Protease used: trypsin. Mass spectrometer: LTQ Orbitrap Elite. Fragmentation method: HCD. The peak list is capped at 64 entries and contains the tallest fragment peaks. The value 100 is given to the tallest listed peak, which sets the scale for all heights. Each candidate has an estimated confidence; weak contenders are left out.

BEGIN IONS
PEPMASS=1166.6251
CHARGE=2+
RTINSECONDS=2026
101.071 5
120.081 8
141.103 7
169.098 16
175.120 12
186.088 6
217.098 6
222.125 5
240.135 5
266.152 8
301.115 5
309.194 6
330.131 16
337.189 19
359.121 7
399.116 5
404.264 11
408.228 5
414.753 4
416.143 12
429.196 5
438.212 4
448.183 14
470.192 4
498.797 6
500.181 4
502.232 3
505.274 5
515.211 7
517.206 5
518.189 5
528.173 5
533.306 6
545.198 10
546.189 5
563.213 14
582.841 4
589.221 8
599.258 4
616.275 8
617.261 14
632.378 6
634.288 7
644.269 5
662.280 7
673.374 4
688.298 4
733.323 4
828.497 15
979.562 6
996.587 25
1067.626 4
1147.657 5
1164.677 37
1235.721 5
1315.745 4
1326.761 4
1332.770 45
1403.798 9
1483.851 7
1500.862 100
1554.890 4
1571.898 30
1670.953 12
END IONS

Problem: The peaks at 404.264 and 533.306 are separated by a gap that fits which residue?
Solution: The residue mass of glutamate (E) is 129.043, which matches the gap of 129.042.

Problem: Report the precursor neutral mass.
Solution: 2331.236 Da. Working: subtract the proton mass 1.00728 from the m/z, then multiply by 2.

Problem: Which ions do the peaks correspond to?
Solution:
- y1+, 175.120
- y3+, 404.264
- y4+, 533.306
- y5+, 632.378
- y7+, 828.497
- y9+, 996.587
- y10+, 1067.626
- y11+, 1164.677
- y11++, 582.841
- y12+, 1235.721
- y13+, 1332.770
- y14+, 1403.798
- y15+, 1500.862
- y16+, 1571.898
- y17+, 1670.953
- b4+, 448.183
- b5+, 563.213
- b6+, 662.280
- y9-NH3+, 979.562
- y11-NH3+, 1147.657
- y13-NH3+, 1315.745
- b5-H2O+, 545.198
- b5-NH3+, 546.189
- b6-H2O+, 644.269
- a6+, 634.288
- int AP-CO, 141.103
- int AP, 169.098
- int GQ, 186.088
- int APA, 240.135
- int PAP, 266.152
- int GQD, 301.115
- int DDV, 330.131
- int APAP, 337.189
- int QDD, 359.121
- int GQDD, 416.143
- Imm-Q, 101.071
- Imm-F, 120.081

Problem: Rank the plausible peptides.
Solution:
1. FGQDDVVAPAPAPAPAPVVETKR	0.99

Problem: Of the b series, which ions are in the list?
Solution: b4, b5 and b6.

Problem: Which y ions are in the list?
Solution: y1, y3, y4, y5, y7, y9, y10, y11, y12, y13, y14, y15, y16 and y17.

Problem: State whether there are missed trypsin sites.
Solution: It contains 1, located after K22.

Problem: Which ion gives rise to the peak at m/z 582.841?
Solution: The annotation at m/z 582.841 is y11++, which stands for the last 11 residues (PAPAPVVETKR), charge 2+.